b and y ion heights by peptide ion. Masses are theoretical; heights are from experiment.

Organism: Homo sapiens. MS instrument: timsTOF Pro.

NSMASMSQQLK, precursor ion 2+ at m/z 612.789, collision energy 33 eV
333.123 55 b3
388.255 52 y3
404.160 36 b4
516.314 47 y4
603.346 27 y5
734.387 42 y6
821.419 91 y7
892.456 100 y8
1023.496 5 y9
1078.466 29 b10
1110.528 39 y10

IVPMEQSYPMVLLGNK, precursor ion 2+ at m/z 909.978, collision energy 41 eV
318.177 60 y3
544.345 100 y5
871.507 47 y8
948.450 29 b8
1034.570 81 y9
1249.661 45 y11
1378.703 72 y12
1558.801 19 b14

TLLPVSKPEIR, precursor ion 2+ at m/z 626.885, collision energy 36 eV
288.203 57 y2
425.276 76 b4
514.298 82 y4
642.393 53 y5
729.425 57 y6
828.494 100 y7
925.547 93 y8
965.567 36 b9
1038.631 39 y9

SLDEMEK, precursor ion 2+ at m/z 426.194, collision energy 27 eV
276.155 52 y2
445.193 41 b4
536.238 45 y4
651.265 100 y5
764.349 56 y6

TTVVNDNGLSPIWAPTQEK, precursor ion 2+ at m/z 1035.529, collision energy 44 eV
302.171 27 b3
401.239 94 b4
505.262 49 y4
602.314 77 y5
630.309 100 b6
673.352 85 y6
801.374 84 b8
859.431 41 y7
914.458 34 b9
1001.490 40 b10
1069.568 61 y9
1156.600 56 y10
1211.627 75 b12
1397.706 98 b13
1468.743 36 b14
1555.775 46 y14

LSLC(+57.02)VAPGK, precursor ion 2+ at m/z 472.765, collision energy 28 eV
301.187 100 y3
372.224 30 y4
471.293 26 y5
631.323 28 y6
744.407 9 y7
831.439 48 y8

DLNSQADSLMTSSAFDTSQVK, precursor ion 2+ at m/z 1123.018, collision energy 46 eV
229.118 44 b2
343.161 32 b3
374.240 32 y3
430.193 31 b4
461.272 37 y4
558.252 58 b5
562.320 27 y5
629.289 64 b6
677.346 27 y6
744.316 76 b7
824.415 38 y7
831.348 47 b8
895.452 24 y8
944.432 39 b9
982.484 27 y9
1069.516 24 y10
1075.472 30 b10
1170.564 61 y11
1176.520 100 b11
1263.552 23 b12
1301.604 36 y12
1350.584 7 b13
1414.688 11 y13
1501.720 18 y14
1616.747 21 y15
1687.784 18 y16

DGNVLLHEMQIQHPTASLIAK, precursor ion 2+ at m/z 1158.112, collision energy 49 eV
287.099 27 b3
331.234 42 y3
444.318 79 y4
602.387 100 y6
800.488 38 y8
1065.605 40 y10

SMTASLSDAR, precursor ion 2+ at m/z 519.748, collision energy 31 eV
246.156 47 y2
448.215 65 y4
561.299 72 y5
648.331 79 y6
719.368 78 y7
820.416 100 y8
951.456 32 y9

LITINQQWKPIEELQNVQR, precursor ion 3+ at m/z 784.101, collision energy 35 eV
227.175 11 b2
303.178 11 y2
322.677 11 y5^2+
328.223 30 b3
379.219 13 y6^2+
402.246 12 y3
441.307 10 b4
508.262 13 y8^2+
516.289 24 y4
555.350 11 b5
563.324 17 b9^2+
611.851 12 b10^2+
613.330 15 y10^2+
644.347 12 y5
668.393 18 b11^2+
677.378 31 y11^2+
683.409 9 b6
732.914 11 b12^2+
757.432 11 y6
770.418 6 y12^2+
797.435 12 b13^2+
811.467 10 b7
834.447 19 y13^2+
886.474 23 y7
898.476 50 y14^2+
918.007 5 b15^2+
955.498 45 y15^2+
975.028 10 b16^2+
997.547 8 b8
1012.040 33 y16^2+
1015.517 34 y8
1024.562 5 b17^2+
1062.563 100 y17^2+
1119.105 12 y18^2+
1125.641 13 b9
1128.601 5 y9
1225.654 32 y10
1335.778 2 b11
1353.749 7 y11
1539.828 15 y12

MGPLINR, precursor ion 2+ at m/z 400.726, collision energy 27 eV
289.162 43 y2
402.246 40 y3
515.330 68 y4
612.383 87 y5
669.404 100 y6

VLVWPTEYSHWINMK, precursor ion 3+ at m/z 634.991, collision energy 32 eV
213.160 32 b2
312.228 23 b3
392.196 27 y3
498.307 22 b4
505.280 22 y4
604.282 18 y9^2+
654.806 28 y10^2+
691.360 17 y5
703.332 100 y11^2+
756.388 2 b12^2+
796.372 44 y12^2+
828.419 16 y6
845.906 24 y13^2+
902.448 20 y14^2+
915.451 14 y7
1078.514 18 y8
1207.556 3 y9
1308.604 9 y10
1405.657 13 y11

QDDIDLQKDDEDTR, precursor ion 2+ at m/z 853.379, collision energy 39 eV
587.231 72 b5
635.263 99 y5
878.385 100 y7
1119.528 39 y9
1186.522 18 b10

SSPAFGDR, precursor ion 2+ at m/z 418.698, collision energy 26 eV
347.167 31 y3
494.236 78 y4
547.251 28 b6
565.273 100 y5
662.326 50 y6
749.358 23 y7